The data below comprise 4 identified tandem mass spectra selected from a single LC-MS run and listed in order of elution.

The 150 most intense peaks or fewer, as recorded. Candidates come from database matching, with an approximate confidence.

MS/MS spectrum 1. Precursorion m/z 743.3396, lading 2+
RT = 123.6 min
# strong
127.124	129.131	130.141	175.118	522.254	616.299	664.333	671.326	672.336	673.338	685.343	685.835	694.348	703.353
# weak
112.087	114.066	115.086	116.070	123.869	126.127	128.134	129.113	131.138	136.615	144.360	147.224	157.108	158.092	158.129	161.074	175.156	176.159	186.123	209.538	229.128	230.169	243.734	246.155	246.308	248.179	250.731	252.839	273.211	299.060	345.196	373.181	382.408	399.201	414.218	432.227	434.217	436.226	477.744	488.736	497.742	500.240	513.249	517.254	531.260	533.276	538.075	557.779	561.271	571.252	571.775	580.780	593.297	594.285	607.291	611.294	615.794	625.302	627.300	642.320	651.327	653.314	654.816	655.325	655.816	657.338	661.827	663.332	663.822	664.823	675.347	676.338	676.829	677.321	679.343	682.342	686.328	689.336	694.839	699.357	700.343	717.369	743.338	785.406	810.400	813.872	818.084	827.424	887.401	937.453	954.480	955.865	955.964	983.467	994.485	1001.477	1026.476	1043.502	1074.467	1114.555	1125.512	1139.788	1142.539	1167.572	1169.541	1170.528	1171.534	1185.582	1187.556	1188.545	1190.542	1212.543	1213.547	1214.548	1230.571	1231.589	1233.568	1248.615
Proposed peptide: [TMT6plex]-DSERPGT[Phospho]GMAR
Conf.: 99%
Mass error: +0.0 ppm
Cleavages seen: 8 of 10
Organism: Chlamydomonas reinhardtii
Precursor neutral mass: 1484.665 Da
Identified fragments:
m/z 112.087: immonium R-17
m/z 126.127: reporter ion
m/z 127.124: reporter ion
m/z 128.134: reporter ion
m/z 129.113: immonium R
m/z 129.131: reporter ion
m/z 130.141: reporter ion
m/z 131.138: reporter ion
m/z 157.108: y1-18
m/z 158.092: y1-17
m/z 175.118: y1
m/z 229.128: y2-17
m/z 230.169: tag ion
m/z 246.155: y2
m/z 345.196: b1
m/z 373.181: int(SER)
m/z 399.201: b5-17^2
m/z 414.218: b2-18
m/z 432.227: b2
m/z 434.217: y4
m/z 436.226: b6^2
m/z 477.744: b7-98^2
m/z 517.254: y5-98
m/z 522.254: y10-98^2
m/z 533.276: a3
m/z 561.271: b3
m/z 571.775: b9-98^2
m/z 607.291: b10-98^2
m/z 671.326: y7-98
m/z 694.348: parent-98^2
m/z 699.357: b4-18
m/z 700.343: b4-17
m/z 717.369: b4
m/z 743.338: parent^2
m/z 827.424: y8-98
m/z 954.480: b7-98
m/z 1043.502: y10-98
m/z 1142.539: b9-98

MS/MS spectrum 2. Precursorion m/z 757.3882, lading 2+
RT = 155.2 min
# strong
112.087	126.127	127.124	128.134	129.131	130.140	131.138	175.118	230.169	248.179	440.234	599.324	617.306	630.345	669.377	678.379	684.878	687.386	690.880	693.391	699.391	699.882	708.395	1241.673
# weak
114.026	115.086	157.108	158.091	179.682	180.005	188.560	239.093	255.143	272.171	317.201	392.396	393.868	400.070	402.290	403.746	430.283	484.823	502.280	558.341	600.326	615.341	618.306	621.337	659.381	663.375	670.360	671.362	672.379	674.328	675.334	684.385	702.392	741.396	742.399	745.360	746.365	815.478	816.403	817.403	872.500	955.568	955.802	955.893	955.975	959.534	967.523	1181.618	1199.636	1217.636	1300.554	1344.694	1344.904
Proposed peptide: [TMT6plex]-SLQSGLGSS[Phospho]GRR
Conf.: 90%
Other candidates: [TMT6plex]-SLQSGLGS[Phospho]SGRR, probability 5%
These differ only in where the modification sits.
Mass error: +0.4 ppm
Cleavages seen: 8 of 11
Organism: Chlamydomonas reinhardtii
Precursor neutral mass: 1512.762 Da
Identified fragments, assuming the first:
m/z 112.087: immonium R-17
m/z 126.127: reporter ion
m/z 127.124: reporter ion
m/z 128.134: reporter ion
m/z 129.131: reporter ion
m/z 130.140: reporter ion
m/z 131.138: reporter ion
m/z 157.108: y1-18
m/z 158.091: y1-17
m/z 175.118: y1
m/z 230.169: tag ion
m/z 317.201: b1
m/z 402.290: a2
m/z 430.283: b2
m/z 558.341: b3
m/z 621.337: b11-98^2
m/z 684.385: b5-18
m/z 702.392: b5
m/z 708.395: parent-98^2
m/z 815.478: b6
m/z 872.500: b7
m/z 959.534: b8
m/z 1241.673: b11-98

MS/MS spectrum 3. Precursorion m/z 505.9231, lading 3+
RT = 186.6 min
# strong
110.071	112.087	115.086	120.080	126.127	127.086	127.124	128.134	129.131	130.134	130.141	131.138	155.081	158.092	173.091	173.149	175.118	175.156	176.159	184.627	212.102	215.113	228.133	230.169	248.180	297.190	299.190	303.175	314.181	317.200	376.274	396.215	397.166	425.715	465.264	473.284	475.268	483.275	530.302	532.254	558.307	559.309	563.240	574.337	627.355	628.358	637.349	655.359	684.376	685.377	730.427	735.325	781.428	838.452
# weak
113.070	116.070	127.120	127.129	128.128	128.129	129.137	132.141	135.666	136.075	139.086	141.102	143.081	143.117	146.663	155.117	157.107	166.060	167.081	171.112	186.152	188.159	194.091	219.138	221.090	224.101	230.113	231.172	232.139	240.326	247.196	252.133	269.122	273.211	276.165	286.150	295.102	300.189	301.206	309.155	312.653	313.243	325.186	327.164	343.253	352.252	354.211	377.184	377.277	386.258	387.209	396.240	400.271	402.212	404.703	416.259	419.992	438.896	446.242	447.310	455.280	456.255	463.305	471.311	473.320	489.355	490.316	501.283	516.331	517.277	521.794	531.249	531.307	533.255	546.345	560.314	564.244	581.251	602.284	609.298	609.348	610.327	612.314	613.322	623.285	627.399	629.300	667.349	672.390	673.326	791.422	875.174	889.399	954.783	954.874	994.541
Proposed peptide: [TMT6plex]-S[Phospho]PSPGPGPGGLAGR
Conf.: 95%
Mass error: +1.9 ppm
Cleavages seen: 12 of 13
Organism: Chlamydomonas reinhardtii
Precursor neutral mass: 1514.747 Da
Identified fragments:
m/z 112.087: immonium R-17
m/z 126.127: reporter ion
m/z 127.086: int(PG-28)
m/z 127.120: reporter ion
m/z 127.124: reporter ion
m/z 127.129: reporter ion
m/z 128.128: reporter ion
m/z 128.129: reporter ion
m/z 128.134: reporter ion
m/z 129.131: reporter ion
m/z 129.137: reporter ion
m/z 130.134: reporter ion
m/z 130.141: reporter ion
m/z 131.138: reporter ion
m/z 132.141: reporter ion 13C
m/z 143.117: int(GL-28)
m/z 155.081: int(PG)
m/z 157.107: y1-18
m/z 158.092: y1-17
m/z 171.112: int(GL)
m/z 175.118: y1
m/z 212.102: int(GPG)
m/z 215.113: y2-17
m/z 228.133: int(GGL)
m/z 230.169: tag ion
m/z 231.172: tag ion 13C
m/z 232.139: y2
m/z 252.133: int(PGP)
m/z 269.122: int(GPGG)
m/z 286.150: y3-17
m/z 303.175: y3
m/z 309.155: int(PGPG)
m/z 314.181: y7^2
m/z 325.186: int(PGGL)
m/z 396.240: b2-98
m/z 397.166: b1
m/z 416.259: y4
m/z 456.255: y5-17
m/z 473.284: y5
m/z 483.275: b3-98
m/z 530.302: y6
m/z 531.307: y6 13C
m/z 563.240: b3-18
m/z 564.244: b3-18 13C
m/z 581.251: b3
m/z 610.327: y7-17
m/z 627.355: y7
m/z 628.358: y7 13C
m/z 637.349: b5-98
m/z 667.349: y8-17
m/z 684.376: y8
m/z 685.377: y8 13C
m/z 735.325: b5
m/z 781.428: y9
m/z 791.422: b7-98
m/z 838.452: y10
m/z 889.399: b7

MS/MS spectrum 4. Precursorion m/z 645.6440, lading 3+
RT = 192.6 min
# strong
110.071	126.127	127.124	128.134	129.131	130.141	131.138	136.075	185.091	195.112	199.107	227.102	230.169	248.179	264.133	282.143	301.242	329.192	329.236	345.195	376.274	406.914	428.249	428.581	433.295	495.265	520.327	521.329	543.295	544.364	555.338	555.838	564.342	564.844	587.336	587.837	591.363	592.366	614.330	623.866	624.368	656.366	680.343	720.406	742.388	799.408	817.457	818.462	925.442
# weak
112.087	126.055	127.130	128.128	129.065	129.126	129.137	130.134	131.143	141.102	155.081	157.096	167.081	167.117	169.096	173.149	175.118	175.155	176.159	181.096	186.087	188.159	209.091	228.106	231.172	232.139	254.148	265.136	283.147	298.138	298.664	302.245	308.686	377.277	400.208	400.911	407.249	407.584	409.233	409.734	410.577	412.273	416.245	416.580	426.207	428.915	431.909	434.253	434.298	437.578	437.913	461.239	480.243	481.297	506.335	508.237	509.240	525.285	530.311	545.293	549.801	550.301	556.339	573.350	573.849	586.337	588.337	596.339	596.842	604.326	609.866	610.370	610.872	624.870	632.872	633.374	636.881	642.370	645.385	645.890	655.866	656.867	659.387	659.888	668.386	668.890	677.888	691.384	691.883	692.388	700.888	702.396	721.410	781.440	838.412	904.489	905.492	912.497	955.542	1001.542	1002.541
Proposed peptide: [TMT6plex]-DPTAQGLSSAGQPS[Phospho]PGR
Conf.: 99%
Mass error: +0.2 ppm
Cleavages seen: 9 of 16
Organism: Chlamydomonas reinhardtii
Precursor neutral mass: 1933.910 Da
Identified fragments:
m/z 112.087: immonium R-17
m/z 126.127: reporter ion
m/z 127.124: reporter ion
m/z 127.130: reporter ion
m/z 128.128: reporter ion
m/z 128.134: reporter ion
m/z 129.126: reporter ion
m/z 129.131: reporter ion
m/z 129.137: reporter ion
m/z 130.134: reporter ion
m/z 130.141: reporter ion
m/z 131.138: reporter ion
m/z 131.143: reporter ion
m/z 175.118: y1
m/z 230.169: tag ion
m/z 231.172: tag ion 13C
m/z 232.139: y2
m/z 329.192: y3
m/z 345.195: b1
m/z 495.265: y5-98
m/z 525.285: b3-18
m/z 543.295: b3
m/z 586.337: a4
m/z 614.330: b4
m/z 680.343: y7-98
m/z 742.388: b5
m/z 799.408: b6
m/z 838.412: y9-98
m/z 912.497: b7
m/z 925.442: y10-98

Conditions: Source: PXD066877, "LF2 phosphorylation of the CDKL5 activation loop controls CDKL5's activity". The origin of the sample is Chlamydomonas reinhardtii. Conditions of this sample: method: TMT 6-plex, Q Exactive Plus. Protein cleavage by trypsin. Tandem mass spectra were obtained by HCD.